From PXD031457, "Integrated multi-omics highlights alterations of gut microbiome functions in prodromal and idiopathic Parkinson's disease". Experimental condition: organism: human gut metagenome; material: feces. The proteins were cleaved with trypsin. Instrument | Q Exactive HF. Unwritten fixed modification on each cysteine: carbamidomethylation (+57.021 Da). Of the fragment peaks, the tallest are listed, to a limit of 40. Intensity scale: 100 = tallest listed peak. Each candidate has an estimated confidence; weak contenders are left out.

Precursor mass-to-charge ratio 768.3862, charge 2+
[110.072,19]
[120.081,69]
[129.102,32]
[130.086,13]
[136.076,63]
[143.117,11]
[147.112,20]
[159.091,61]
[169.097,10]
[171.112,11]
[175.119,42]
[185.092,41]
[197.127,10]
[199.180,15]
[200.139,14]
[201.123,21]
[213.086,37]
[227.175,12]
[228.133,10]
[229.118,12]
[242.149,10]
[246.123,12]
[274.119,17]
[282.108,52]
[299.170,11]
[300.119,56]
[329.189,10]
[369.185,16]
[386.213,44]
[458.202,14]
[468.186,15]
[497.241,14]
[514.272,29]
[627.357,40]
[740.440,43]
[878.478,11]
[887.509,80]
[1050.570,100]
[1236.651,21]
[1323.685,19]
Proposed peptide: DPSWYFLLQGPGR [almost certain, 99%]
Formula: C73H102N18O19
Calculated monoisotopic mass: 1534.7569 Da
Mass error: +0.6 ppm
Matched intensity: 82%
Bonds covered: 10 of 12
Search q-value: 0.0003
Precursor neutral mass: 1534.758 Da
Order taken from the database: D1-P2, P11-G12
Marked peaks: 120.081 imm. F, 136.076 imm. Y, 159.091 imm. W, 175.119 y1, 185.092 a2, 199.180 int LL-CO, 213.086 b2, 227.175 int LL, 242.149 int LQ, 246.123 int SW-CO, 274.119 int SW, 282.108 b3-H2O, 299.170 int LQG, 300.119 b3, 329.189 y3, 369.185 y4-NH3, 386.213 y4, 468.186 b4-H2O, 497.241 y5-NH3, 514.272 y5, 627.357 y6, 740.440 y7, 887.509 y8, 1050.570 y9, 1236.651 y10, 1323.685 y11